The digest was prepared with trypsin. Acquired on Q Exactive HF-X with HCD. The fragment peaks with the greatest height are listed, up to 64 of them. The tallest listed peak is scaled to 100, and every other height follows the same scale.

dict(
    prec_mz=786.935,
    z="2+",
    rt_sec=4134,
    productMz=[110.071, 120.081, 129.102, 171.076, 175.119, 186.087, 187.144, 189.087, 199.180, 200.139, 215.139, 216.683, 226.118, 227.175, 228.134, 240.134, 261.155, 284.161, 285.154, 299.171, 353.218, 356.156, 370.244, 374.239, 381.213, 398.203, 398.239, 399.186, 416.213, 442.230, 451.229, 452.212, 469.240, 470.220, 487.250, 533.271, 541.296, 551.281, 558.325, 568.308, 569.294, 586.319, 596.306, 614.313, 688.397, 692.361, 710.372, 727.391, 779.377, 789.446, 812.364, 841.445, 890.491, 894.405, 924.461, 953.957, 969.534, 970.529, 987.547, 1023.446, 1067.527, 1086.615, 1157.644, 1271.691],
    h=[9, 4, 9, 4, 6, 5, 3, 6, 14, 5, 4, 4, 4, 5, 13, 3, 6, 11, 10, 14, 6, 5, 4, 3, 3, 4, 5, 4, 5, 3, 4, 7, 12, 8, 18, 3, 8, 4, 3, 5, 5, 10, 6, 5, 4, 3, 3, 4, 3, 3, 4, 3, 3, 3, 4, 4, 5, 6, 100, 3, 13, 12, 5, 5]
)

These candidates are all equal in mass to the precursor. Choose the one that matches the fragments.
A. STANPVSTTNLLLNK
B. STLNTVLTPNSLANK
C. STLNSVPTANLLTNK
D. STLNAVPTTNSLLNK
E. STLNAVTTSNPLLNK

It is D, STLNAVPTTNSLLNK. Totals of matched b and y ions: 3 for A, 5 for B, 5 for C, 13 for D and 10 for E.

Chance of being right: 99%
Peak annotations: y2 261.155, y3 374.239, y6 688.397, y7 789.446, y8 890.491, y9 987.547, y10 1086.615, y11 1157.644, y12 1271.691, b2 189.087, b4 416.213, b5 487.250, b6 586.319, y1-18 129.102, y9-18 969.534, b2-18 171.076, b3-18 284.161, b4-18 398.203, b4-17 399.186, b5-18 469.240, b5-17 470.220, b6-18 568.308, b6-17 569.294, a6 558.325, internal NA 186.087, internal TL-28 187.144, internal LL-28 199.180, internal LN-28 200.139, internal TL 215.139, internal LL 227.175, internal LN 228.134, internal NAV 285.154, internal LNA 299.171, internal LNAV 398.239, internal PTTNSL 614.313